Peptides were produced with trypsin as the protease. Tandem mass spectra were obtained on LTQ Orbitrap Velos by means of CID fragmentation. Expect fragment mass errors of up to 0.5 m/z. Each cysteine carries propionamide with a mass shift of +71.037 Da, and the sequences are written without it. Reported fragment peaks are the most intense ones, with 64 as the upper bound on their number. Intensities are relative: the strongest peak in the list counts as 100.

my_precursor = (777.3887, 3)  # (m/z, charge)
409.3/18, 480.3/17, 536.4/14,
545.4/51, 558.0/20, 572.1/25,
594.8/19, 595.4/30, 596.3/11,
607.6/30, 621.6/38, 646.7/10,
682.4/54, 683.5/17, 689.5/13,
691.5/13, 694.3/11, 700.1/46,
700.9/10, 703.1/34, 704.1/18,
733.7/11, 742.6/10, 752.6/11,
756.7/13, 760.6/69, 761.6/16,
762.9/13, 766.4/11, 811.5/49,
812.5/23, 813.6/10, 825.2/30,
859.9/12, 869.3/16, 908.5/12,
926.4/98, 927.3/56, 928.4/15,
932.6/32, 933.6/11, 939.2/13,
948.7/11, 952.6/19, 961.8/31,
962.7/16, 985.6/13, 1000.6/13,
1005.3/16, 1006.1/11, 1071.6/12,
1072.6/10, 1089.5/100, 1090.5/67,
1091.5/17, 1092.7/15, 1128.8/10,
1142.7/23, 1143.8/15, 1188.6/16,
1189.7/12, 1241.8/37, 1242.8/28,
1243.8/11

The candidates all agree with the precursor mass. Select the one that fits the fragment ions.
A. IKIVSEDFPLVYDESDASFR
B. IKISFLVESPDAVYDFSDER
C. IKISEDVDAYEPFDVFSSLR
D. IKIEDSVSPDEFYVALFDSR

Option A, IKIVSEDFPLVYDESDASFR.

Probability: 99%
Fragment matches: {"y3": 409.3, "y4": 480.3, "y9²⁺": 545.4, "b10²⁺": 572.1, "y10²⁺": 594.8, "y5": 595.4, "y5 isotope": 596.3, "b11²⁺": 621.6, "y6": 682.4, "y6 isotope": 683.5, "y12²⁺": 700.1, "b12²⁺": 703.1, "b13²⁺": 760.6, "y7": 811.5, "y7 isotope": 812.5, "b14²⁺": 825.2, "y8 or b16²⁺": 926.4, "b8": 932.6, "b8 isotope": 933.6, "y16²⁺": 939.2, "b17-H2O²⁺": 952.6, "b17²⁺": 961.8, "b18²⁺": 1005.3, "y9-H2O": 1071.6, "y9-H2O isotope": 1072.6, "y9": 1089.5, "y9 isotope": 1090.5, "b10": 1142.7, "b10 isotope": 1143.8, "y10": 1188.6, "y10 isotope": 1189.7, "b11": 1241.8, "b11 isotope": 1242.8}